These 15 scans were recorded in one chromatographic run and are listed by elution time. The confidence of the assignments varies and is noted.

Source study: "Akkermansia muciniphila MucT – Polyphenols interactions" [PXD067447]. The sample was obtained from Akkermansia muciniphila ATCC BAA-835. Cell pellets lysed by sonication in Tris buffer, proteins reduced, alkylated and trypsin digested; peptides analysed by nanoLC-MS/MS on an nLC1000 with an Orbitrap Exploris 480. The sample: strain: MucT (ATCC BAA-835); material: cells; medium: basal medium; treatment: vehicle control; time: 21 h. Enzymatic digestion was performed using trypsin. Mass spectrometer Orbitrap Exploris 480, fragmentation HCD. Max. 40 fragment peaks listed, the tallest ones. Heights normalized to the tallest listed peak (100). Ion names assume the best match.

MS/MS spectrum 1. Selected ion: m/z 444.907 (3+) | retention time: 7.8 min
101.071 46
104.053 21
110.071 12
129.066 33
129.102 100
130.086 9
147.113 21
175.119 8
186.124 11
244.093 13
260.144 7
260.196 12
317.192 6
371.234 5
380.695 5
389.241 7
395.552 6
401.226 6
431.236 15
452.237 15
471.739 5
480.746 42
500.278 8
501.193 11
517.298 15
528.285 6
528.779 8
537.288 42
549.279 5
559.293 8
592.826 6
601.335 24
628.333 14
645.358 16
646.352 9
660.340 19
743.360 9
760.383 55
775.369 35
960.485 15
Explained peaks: 101.071 (immonium Q); 104.053 (immonium M); 175.119 (y1); 260.144 (b2); 317.192 (y3); 401.226 (y11³⁺); 431.236 (y4); 452.237 (y8²⁺); 471.739 (y9-H2O²⁺); 480.746 (y9²⁺); 528.285 (y10-H2O²⁺); 528.779 (y10-NH3²⁺); 537.288 (y10²⁺); 559.293 (y5); 592.826 (y11-NH3²⁺); 601.335 (y11²⁺); 660.340 (y6); 775.369 (y7); 960.485 (y9)
Likeliest peptide: MKIGKDTQNAAR 99%
Calculated monoisotopic mass: 1331.6980 Da; Cleavages seen: 10 of 11; Order taken from the database: none
Another precursor seems to contribute: GADQQEIK (2+), giving 129.066 (b2); 147.113 (y1); 244.093 (b3); 260.196 (y2); 389.241 (y3); 517.298 (y4); 645.358 (y5); 760.383 (y6)

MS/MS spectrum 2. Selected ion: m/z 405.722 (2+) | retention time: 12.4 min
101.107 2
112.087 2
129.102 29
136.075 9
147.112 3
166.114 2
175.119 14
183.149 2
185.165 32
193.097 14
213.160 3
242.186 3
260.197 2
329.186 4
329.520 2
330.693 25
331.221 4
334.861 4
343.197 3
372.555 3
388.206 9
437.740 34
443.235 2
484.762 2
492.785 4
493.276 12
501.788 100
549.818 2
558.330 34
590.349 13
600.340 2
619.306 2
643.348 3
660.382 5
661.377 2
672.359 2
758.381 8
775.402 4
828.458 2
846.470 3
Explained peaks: 101.107 (immonium K); 129.102 (y1-H2O); 136.075 (immonium Y); 147.112 (y1); 193.097 (a2); 242.186 (y2-H2O); 260.197 (y2); 590.349 (y6)
Likeliest peptide: GYSGSVIK 90%
Calculated monoisotopic mass: 809.4283 Da; Cleavages seen: 3 of 7; Order taken from the database: G1-Y2, S3-V6

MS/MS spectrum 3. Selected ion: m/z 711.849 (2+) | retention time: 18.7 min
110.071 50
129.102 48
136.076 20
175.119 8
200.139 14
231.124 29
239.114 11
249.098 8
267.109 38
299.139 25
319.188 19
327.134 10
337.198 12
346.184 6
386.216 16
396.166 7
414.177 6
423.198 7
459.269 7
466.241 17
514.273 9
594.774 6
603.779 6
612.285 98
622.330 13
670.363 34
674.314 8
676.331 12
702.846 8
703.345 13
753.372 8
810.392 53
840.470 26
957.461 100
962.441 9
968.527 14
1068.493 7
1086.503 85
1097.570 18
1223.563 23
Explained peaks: 110.071 (immonium H); 136.076 (immonium Y); 175.119 (y1); 200.139 (b2); 239.114 (internal HE-CO); 249.098 (internal HE-H2O); 267.109 (internal HE); 319.188 (b3-H2O); 337.198 (b3); 346.184 (y3); 396.166 (internal HEF-H2O); 414.177 (internal HEF); 459.269 (y4); 466.241 (b4); 612.285 (y10²⁺); 622.330 (y5); 676.331 (y11²⁺); 702.846 (parent-H2O²⁺); 703.345 (parent-H2O²⁺+i); 753.372 (y6); 810.392 (y7); 957.461 (y8); 1068.493 (y9-H2O); 1086.503 (y9); 1223.563 (y10)
Likeliest peptide: AKHEFGMYLNGR 99%
Calculated monoisotopic mass: 1421.6874 Da; Cleavages seen: 10 of 11; Order taken from the database: N10-G11

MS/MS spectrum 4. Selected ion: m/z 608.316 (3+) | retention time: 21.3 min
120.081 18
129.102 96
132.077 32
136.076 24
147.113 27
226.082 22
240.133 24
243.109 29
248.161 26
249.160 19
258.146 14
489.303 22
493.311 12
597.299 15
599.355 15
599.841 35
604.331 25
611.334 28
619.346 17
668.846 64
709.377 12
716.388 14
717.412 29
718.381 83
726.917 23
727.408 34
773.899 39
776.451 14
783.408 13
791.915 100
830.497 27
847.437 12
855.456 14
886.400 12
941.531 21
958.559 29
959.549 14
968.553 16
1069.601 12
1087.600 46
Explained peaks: 136.076 (immonium Y); 249.160 (a2); 619.346 (y10²⁺); 716.388 (y12²⁺); 773.899 (y13²⁺)
Likeliest peptide: YLDGHSHVPMRIEIR 60%
Another precursor seems to contribute: KEQLIDQLTK (2+), giving 147.113 (y1); 248.161 (y2); 258.146 (b2); 489.303 (y4); 604.331 (y5); 717.412 (y6); 830.497 (y7); 855.456 (b7); 958.559 (y8); 1087.600 (y9)

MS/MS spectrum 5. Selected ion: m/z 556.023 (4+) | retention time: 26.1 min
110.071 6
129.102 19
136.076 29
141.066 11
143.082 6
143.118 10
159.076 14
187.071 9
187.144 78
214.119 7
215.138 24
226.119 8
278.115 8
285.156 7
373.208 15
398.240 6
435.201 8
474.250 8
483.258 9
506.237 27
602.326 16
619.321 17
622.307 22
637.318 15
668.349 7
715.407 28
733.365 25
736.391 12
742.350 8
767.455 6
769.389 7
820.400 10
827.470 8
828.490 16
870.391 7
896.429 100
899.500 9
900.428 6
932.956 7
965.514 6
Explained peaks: 110.071 (immonium H); 129.102 (y1-H2O); 136.076 (immonium Y); 159.076 (a2); 187.071 (b2); 483.258 (y9²⁺); 622.307 (y16³⁺); 769.389 (y7); 820.400 (y14²⁺); 932.956 (y16²⁺); 965.514 (y9)
Likeliest peptide: GEGLPQYMKDHPVYYAGPAK 90%
Calculated monoisotopic mass: 2220.0674 Da; Cleavages seen: 5 of 19; Order taken from the database: G1-E2, G3-L4, P5-Q6, Y7-H11, P12-V13, Y14-K20
Another precursor seems to contribute: AAAALIEANIR (2+), giving 143.082 (b2); 214.119 (b3); 285.156 (b4); 398.240 (b5); 602.326 (y5); 715.407 (y6); 828.490 (y7)

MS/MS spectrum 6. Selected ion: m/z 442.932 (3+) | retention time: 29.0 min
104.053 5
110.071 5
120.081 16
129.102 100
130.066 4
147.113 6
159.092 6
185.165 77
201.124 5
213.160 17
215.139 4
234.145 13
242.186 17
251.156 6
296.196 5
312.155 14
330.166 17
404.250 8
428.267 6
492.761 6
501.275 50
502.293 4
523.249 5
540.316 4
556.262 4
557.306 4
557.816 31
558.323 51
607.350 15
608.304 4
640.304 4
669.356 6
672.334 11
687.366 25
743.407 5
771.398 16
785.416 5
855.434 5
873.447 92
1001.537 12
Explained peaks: 129.102 (y1-H2O); 147.113 (y1); 159.092 (immonium W); 185.165 (a2); 201.124 (internal LS); 213.160 (b2); 234.145 (y2); 242.186 (internal LK); 251.156 (y5²⁺); 404.250 (y4); 428.267 (internal LKW); 492.761 (y9-NH3²⁺); 501.275 (y9²⁺); 540.316 (y6-H2O); 557.306 (internal LKWE); 557.816 (y10²⁺); 558.323 (y6); 607.350 (y11²⁺); 669.356 (y7-H2O); 687.366 (y7); 855.434 (y8-H2O); 873.447 (y8); 1001.537 (y9)
Likeliest peptide: LVLKWEGPGLSK 99%
Calculated monoisotopic mass: 1325.7707 Da; Cleavages seen: 10 of 11; Order taken from the database: G9-L10

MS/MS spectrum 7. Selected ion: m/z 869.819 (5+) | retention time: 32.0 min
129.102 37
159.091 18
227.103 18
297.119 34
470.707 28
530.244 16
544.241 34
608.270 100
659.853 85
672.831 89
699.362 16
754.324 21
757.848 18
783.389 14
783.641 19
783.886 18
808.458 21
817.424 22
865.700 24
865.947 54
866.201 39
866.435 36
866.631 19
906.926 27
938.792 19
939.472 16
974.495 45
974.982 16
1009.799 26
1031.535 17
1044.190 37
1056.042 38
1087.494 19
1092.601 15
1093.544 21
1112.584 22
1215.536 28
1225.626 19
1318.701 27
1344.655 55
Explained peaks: 129.102 (y1-H2O); 159.091 (immonium W); 227.103 (internal PE); 470.707 (b8²⁺); 544.241 (b9²⁺); 608.270 (b10²⁺); 659.853 (y12²⁺); 754.324 (b7); 808.458 (y7); 1009.799 (b27³⁺); 1044.190 (y29³⁺); 1092.601 (y10); 1215.536 (b10); 1318.701 (y12)
Likeliest peptide: GASHYTHWFQPLNGSTAEKHDSFVDVDPEGNLELKFSGK 60%

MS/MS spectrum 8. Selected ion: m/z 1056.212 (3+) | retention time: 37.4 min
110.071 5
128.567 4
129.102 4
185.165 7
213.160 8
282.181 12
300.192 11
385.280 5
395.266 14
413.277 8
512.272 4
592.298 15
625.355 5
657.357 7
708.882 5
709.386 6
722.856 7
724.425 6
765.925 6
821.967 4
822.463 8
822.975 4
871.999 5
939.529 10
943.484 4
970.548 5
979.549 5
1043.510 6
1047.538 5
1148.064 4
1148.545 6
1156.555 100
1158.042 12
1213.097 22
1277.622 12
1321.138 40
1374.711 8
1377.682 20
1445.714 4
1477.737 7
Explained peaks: 185.165 (a2); 213.160 (b2); 282.181 (b3-H2O); 300.192 (b3); 385.280 (a4); 395.266 (b4-H2O); 413.277 (b4); 722.856 (y13²⁺); 724.425 (b7-H2O); 1043.510 (y19²⁺); 1156.555 (y21²⁺); 1213.097 (y22²⁺); 1277.622 (y23²⁺); 1321.138 (y24²⁺); 1377.682 (y25²⁺); 1477.737 (y27²⁺)
Likeliest peptide: LVSIISELPEAEVQVDVNQRNQAAVECGR 90%
Calculated monoisotopic mass: 3165.6088 Da; Cleavages seen: 9 of 28; Order taken from the database: L1-V2, P9-E10, A11-D16, V17-R29

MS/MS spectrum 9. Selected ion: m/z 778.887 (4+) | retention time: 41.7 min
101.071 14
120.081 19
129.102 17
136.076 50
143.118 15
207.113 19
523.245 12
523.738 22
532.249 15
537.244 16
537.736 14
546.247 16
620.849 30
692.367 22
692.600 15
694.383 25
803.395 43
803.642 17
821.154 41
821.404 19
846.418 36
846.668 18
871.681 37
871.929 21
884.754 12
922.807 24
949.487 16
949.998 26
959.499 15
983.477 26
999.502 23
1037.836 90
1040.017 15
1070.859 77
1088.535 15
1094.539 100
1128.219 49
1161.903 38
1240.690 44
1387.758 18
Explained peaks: 101.071 (immonium Q); 120.081 (immonium F); 136.076 (immonium Y); 207.113 (a2); 620.849 (y10²⁺); 694.383 (y11²⁺); 959.499 (y16²⁺); 1240.690 (y10); 1387.758 (y11)
Likeliest peptide: SFDGNGNYAVGISDQSIFPEIELDQIKR 60%

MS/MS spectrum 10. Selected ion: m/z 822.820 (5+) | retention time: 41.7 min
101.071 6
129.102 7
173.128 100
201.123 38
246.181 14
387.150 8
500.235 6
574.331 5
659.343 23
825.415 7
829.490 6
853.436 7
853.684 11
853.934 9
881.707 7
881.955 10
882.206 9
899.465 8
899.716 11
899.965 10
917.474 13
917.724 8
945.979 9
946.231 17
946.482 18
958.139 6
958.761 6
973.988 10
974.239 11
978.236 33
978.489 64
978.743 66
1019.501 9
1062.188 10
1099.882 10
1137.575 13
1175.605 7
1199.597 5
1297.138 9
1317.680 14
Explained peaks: 101.071 (immonium Q); 129.102 (y1-H2O); 173.128 (a2); 201.123 (b2); 246.181 (y2); 387.150 (internal EDAA); 574.331 (y5); 659.343 (y12²⁺); 829.490 (y8); 1019.501 (y29³⁺); 1062.188 (y30³⁺); 1099.882 (y31³⁺); 1137.575 (y32³⁺); 1317.680 (y12)
Likeliest peptide: TVEDAAILLQAISGHDRKDSTSANCPVPDFEAALGRDVK 90%
Calculated monoisotopic mass: 4109.0488 Da; Cleavages seen: 9 of 38; Order taken from the database: T1-V2, E3-I7, A11-V27, P28-E31, A32-L34, G35-D37, V38-K39

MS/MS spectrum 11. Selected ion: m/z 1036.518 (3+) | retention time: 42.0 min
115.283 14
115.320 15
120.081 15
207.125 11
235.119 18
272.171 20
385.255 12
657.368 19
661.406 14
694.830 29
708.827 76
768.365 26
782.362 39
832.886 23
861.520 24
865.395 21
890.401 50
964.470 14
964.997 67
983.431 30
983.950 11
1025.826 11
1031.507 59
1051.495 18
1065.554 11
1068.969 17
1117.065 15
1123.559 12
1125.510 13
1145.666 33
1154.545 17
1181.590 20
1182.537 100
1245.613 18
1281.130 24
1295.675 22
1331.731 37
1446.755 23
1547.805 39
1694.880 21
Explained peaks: 120.081 (immonium F); 657.368 (y6); 1181.590 (y10-NH3); 1295.675 (y11)
Likeliest peptide: ELASFAQECGFVATSSLAPSYYKPGTVQR 60%
Another precursor seems to contribute: FGGFGRQDVSMPHFTDGEGNLSLYLLPR (3+), giving 272.171 (y2); 385.255 (y3); 661.406 (y5); 861.520 (y7); 865.395 (b8); 964.470 (b9); 1051.495 (b10); 1145.666 (y10); 1182.537 (b11); 1331.731 (y12); 1446.755 (y13); 1547.805 (y14); 1694.880 (y15)

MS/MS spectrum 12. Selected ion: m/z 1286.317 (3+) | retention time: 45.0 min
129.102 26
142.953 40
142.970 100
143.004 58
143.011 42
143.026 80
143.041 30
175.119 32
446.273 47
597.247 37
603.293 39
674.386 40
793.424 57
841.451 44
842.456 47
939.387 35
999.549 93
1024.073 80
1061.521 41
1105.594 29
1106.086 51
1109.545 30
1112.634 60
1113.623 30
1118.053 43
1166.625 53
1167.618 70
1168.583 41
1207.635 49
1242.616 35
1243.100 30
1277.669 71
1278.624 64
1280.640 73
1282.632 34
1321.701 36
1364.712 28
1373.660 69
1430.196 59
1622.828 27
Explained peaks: 175.119 (y1); 446.273 (y4); 603.293 (b5); 674.386 (y6); 999.549 (y9); 1061.521 (b19²⁺); 1105.594 (y20²⁺); 1106.086 (y20²⁺+i); 1109.545 (b20-NH3²⁺); 1112.634 (y10); 1118.053 (b20²⁺); 1168.583 (b21²⁺); 1280.640 (parent-NH3³⁺); 1622.828 (y14)
Likeliest peptide: VMRTDAEYKVQNPDGTMGKITFFDIPLDLDSIAR 90%
Calculated monoisotopic mass: 3855.9175 Da; Cleavages seen: 10 of 33; Order taken from the database: V1-D5, A6-D14, G15-K19, F22-D24, P26-D28, L29-D30, S31-A33

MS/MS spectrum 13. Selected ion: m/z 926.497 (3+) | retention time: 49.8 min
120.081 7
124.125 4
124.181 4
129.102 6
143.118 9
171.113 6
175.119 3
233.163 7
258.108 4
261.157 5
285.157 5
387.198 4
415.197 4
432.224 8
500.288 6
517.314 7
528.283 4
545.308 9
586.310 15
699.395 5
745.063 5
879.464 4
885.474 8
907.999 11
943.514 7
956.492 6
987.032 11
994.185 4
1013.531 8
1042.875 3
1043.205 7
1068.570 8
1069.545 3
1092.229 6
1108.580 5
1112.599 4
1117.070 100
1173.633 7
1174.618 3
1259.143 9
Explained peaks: 120.081 (immonium F); 175.119 (y1); 233.163 (a2); 261.157 (b2); 285.157 (internal LGN); 415.197 (b4-NH3); 432.224 (b4); 517.314 (a5); 528.283 (b5-NH3); 545.308 (b5); 907.999 (y17²⁺); 943.514 (y18²⁺); 987.032 (y19²⁺); 1068.570 (y20²⁺); 1108.580 (y21-NH3²⁺); 1173.633 (y22²⁺)
Likeliest peptide: FLGNLPYSAGGAILQNFLSRPSAVER 90%
Calculated monoisotopic mass: 2776.4660 Da; Cleavages seen: 8 of 25; Order taken from the database: F1-L2, G3-N4, G10-E25
Another precursor seems to contribute: AVEQFFISMDKLRPQALEEIDKVQWLPAWGR (4+), giving 171.113 (b2); 586.310 (y5); 699.395 (y6); 885.474 (y7); 1013.531 (y8); 1112.599 (y9)

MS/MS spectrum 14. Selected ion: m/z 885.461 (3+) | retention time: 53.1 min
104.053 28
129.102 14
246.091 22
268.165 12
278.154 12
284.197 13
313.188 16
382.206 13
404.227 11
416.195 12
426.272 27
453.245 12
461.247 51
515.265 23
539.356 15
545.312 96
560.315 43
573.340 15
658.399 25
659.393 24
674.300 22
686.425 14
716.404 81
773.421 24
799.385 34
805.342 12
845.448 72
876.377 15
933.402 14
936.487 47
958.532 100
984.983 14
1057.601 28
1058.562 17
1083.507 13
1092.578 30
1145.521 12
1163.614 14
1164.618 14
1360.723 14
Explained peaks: 104.053 (immonium M); 246.091 (b2); 268.165 (internal PGL); 313.188 (internal GVVG); 382.206 (internal PGLN); 404.227 (y4); 416.195 (b4); 453.245 (internal PGLNA); 461.247 (y5); 515.265 (b5); 560.315 (y6); 716.404 (y8); 845.448 (y9); 958.532 (y10); 1057.601 (y11); 1145.521 (b12)
Likeliest peptide: MNIGVLNSGGDSPGLNAVIEGVVGAASR 90%
Calculated monoisotopic mass: 2653.3494 Da; Cleavages seen: 11 of 27; Order taken from the database: M1-N2, I3-G4, L6-S12, P13-A17, G21-V22, A25-R28
Another precursor seems to contribute: LGIAALFPKEMGMMAGVYDIPGIMK (3+), giving 278.154 (y2); 284.197 (b3); 426.272 (b5); 539.356 (b6); 545.312 (y5); 658.399 (y6); 686.425 (b7); 773.421 (y7); 936.487 (y8); 1092.578 (y10); 1163.614 (y11)

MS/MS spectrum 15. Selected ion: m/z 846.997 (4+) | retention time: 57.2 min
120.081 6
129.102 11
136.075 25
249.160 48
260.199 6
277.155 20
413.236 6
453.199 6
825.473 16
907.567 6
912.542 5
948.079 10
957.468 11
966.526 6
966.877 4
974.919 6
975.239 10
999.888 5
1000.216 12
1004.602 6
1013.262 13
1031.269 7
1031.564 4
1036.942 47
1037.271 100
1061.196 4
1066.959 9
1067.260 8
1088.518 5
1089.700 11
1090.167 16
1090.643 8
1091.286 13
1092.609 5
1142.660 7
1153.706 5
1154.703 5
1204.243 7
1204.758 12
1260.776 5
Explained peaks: 120.081 (immonium F); 129.102 (y1-H2O); 136.075 (immonium Y); 249.160 (a2); 260.199 (y2); 277.155 (b2); 413.236 (y7²⁺); 453.199 (internal PPEE); 825.473 (y7); 907.567 (y25³⁺); 912.542 (y16²⁺); 948.079 (y17²⁺); 974.919 (y27³⁺); 1004.602 (y18²⁺); 1013.262 (y28³⁺); 1036.942 (y29³⁺); 1037.271 (y29³⁺+i); 1091.286 (y30³⁺); 1153.706 (y21²⁺); 1204.243 (y22²⁺); 1260.776 (y23²⁺)
Likeliest peptide: LYADSDSLITKGLIAVFIRLLSGLPPEEILK 90%
Calculated monoisotopic mass: 3383.9320 Da; Cleavages seen: 13 of 30; Order taken from the database: S5-D6, S7-L8, K11-L13, V16-L24, P25-I29, L30-K31